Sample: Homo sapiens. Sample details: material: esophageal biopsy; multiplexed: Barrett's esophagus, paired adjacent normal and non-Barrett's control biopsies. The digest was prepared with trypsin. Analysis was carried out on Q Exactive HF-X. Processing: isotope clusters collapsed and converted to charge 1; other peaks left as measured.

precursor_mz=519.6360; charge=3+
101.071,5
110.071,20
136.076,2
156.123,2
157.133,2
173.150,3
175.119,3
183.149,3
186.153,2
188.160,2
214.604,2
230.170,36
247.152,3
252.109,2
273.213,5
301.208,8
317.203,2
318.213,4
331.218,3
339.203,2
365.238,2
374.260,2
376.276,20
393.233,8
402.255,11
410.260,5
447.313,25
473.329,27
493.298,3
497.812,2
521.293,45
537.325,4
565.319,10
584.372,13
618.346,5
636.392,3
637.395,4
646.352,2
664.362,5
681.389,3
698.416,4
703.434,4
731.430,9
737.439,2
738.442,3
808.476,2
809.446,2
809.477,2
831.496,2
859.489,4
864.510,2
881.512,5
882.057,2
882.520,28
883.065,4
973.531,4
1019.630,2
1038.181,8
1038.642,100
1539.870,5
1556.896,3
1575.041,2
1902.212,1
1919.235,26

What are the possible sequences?
[+229.1629]-YQPLQNHAK[+229.1629]
Confidence: confident, 99%

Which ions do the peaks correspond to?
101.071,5 imm. Q
110.071,20 imm. H
136.076,2 imm. Y
156.123,2 unassigned
157.133,2 unassigned
173.150,3 unassigned
175.119,3 unassigned
183.149,3 unassigned
186.153,2 unassigned
188.160,2 unassigned
214.604,2 unassigned
230.170,36 intact tag
247.152,3 unassigned
252.109,2 unassigned
273.213,5 unassigned
301.208,8 unassigned
317.203,2 unassigned
318.213,4 unassigned
331.218,3 unassigned
339.203,2 int(QPL)
365.238,2 a1
374.260,2 unassigned
376.276,20 y1
393.233,8 b1
402.255,11 unassigned
410.260,5 unassigned
447.313,25 y2
473.329,27 unassigned
493.298,3 a2
497.812,2 unassigned
521.293,45 b2
537.325,4 unassigned
565.319,10 unassigned
584.372,13 y3
618.346,5 b3
636.392,3 unassigned
637.395,4 unassigned
646.352,2 unassigned
664.362,5 unassigned
681.389,3 y4-NH3
698.416,4 y4
703.434,4 a4
731.430,9 b4
737.439,2 unassigned
738.442,3 unassigned
808.476,2 unassigned
809.446,2 y5-NH3
809.477,2 unassigned
831.496,2 a5
859.489,4 b5
864.510,2 unassigned
881.512,5 unassigned
882.057,2 unassigned
882.520,28 unassigned
883.065,4 unassigned
973.531,4 b6
1019.630,2 unassigned
1038.181,8 unassigned
1038.642,100 unassigned
1539.870,5 unassigned
1556.896,3 precursor
1575.041,2 unassigned
1902.212,1 unassigned
1919.235,26 unassigned

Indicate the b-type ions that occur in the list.
b1, b2, b3, b4, b5 and b6.

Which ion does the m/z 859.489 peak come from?
m/z 859.489 is labelled b5, which refers to the first 5 residues (YQPLQ), charge 1+.

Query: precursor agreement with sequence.
Against the calculated m/z of 519.6365, the error is -1.0 ppm.